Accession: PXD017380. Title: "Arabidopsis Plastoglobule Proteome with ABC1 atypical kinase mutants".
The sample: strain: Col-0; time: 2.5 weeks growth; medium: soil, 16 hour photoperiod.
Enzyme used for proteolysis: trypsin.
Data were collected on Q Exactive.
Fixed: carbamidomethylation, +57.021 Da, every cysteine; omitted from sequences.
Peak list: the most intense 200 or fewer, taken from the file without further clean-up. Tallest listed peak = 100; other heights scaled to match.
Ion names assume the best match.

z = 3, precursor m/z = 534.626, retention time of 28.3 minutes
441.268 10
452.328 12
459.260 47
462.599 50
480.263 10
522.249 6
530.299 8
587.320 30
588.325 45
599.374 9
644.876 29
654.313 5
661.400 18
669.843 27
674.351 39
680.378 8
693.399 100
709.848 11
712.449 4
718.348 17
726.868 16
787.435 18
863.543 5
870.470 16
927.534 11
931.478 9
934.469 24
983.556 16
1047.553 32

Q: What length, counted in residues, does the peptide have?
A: Peptide length = 16 residues.

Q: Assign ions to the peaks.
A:
459.26 → y5
530.30 → y6 +A
587.32 → y7 +G
674.35 → y8 +S
787.44 → y9 +I
934.47 → y10 +M(+15.99)
1047.55 → y11 +I
588.33 → y12++ +K
644.88 → y13++ +L
693.40 → y14++ +P
462.60 → y14+++
870.47 → y10-CH4SO
983.56 → y11-CH4SO
661.40 → y14-CH4SO++
452.33 → internal-PLKI
712.45 → internal-PLKIM(+15.99)I

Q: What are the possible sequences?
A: SEPLKIM(+15.99)ISGAPASGK - 99%